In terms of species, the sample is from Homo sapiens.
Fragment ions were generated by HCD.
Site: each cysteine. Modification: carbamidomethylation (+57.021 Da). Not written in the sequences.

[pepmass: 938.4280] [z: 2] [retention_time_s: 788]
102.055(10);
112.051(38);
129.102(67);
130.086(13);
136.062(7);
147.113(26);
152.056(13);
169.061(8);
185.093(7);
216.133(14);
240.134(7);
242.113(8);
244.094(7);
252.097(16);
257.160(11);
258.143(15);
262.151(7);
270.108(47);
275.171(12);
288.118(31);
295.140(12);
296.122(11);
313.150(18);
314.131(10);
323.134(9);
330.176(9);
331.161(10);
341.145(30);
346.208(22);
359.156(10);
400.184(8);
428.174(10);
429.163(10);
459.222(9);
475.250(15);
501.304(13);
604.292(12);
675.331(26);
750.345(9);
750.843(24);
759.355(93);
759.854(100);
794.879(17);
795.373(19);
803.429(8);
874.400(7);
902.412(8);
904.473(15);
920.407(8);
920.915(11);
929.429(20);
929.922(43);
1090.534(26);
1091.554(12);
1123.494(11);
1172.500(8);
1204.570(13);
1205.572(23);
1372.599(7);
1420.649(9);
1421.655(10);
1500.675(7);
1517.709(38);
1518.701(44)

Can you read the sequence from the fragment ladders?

From precursor m/z 938.4280 and charge 2+, the neutral mass comes to 1874.841 Da.

Start at 19.018 (water plus a proton) and follow the y series from the C-terminus:
y1 147.113: +128.095 = K
y2 275.171: +128.058 = Q
y3 346.208: +71.037 = A
y4 475.250: +129.042 = E
y5 604.292: +129.042 = E
y6 675.331: +71.039 = A
y7 803.429: +128.098 = K
y8 904.473: +101.044 = T
y? 1090.534: +186.061 = perhaps W, or A + D, or E + G (order unknown)
y? 1204.570: +114.036 = N
y? 1420.649: +216.079 = perhaps D + T, or E + S (order unknown)
y? 1517.709: +97.060 = P
Remainder from the last y ion to MH+: 358.14 = residues left unassigned

b series, read from the N-terminus, starting from a proton (1.007):
b? 288.118: +287.111 = perhaps T + W (order unknown)
b? 359.156: +71.038 = A

Together the steps give [gap 287.111]AP[gap 216.079]N[gap 186.061]TKAEEAQK, with each open stretch written as its mass.

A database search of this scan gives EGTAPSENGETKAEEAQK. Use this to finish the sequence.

Gap 287.111 -> EGT (287.112)
Gap 216.079 -> SE (216.075)
Gap 186.061 -> GE (186.064)
The whole peptide comes to 1874.849 Da, against 1874.841 measured.

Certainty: high, 99%
Peak labels: {"759.854": "y14^2+ isotope", "759.355": "y14^2+", "129.102": "y1-H2O", "270.108": "b3-H2O", "1518.701": "y14 isotope", "929.922": "parent-NH3^2+", "1517.709": "y14", "288.118": "b3", "341.145": "b4-H2O", "675.331": "y6", "1090.534": "y10", "147.113": "y1", "750.843": "y14-NH3^2+", "346.208": "y3", "929.429": "parent-H2O^2+", "794.879": "y15^2+", "258.143": "y2-NH3", "475.250": "y4", "904.473": "y8", "130.086": "y1-NH3", "1204.570": "y11", "604.292": "y5", "275.171": "y2", "257.160": "y2-H2O", "1421.655": "y13 isotope", "428.174": "internal PSEN", "102.055": "a1", "359.156": "b4", "331.161": "a4", "750.345": "y14-H2O^2+", "1420.649": "y13", "803.429": "y7", "169.061": "b2-H2O", "1500.675": "y14-NH3", "244.094": "internal EN", "185.093": "internal PS"}